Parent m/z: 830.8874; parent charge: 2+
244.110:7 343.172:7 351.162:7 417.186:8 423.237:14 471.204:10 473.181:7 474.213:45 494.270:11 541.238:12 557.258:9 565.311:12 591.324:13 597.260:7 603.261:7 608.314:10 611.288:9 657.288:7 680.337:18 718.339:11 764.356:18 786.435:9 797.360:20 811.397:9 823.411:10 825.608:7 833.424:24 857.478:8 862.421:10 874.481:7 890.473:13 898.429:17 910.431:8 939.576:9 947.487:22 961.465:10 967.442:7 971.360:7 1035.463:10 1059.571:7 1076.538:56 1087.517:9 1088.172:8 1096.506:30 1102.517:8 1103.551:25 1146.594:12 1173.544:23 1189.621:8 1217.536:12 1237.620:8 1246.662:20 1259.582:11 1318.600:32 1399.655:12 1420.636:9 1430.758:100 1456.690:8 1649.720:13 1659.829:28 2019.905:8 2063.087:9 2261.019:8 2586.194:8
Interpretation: GWVTDGFSSLKDYW (good, 90%)
Precursor mass error: +2.0 ppm; Share of listed intensity explained: 14%; Cleavages seen: 8 of 13; Species: Homo sapiens; Observed mass: 1659.760 Da
Assigned peaks:
b2	244.110
b3	343.172
b5-H2O	541.238
y4	611.288
y6	811.397
y7	898.429
y9	1102.517
y10	1217.536
y11	1318.600
y12-H2O	1399.655
b13	1456.690

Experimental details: The sample under study is from Homo sapiens. Digestion protease: trypsin. Acquisition was done on maXis.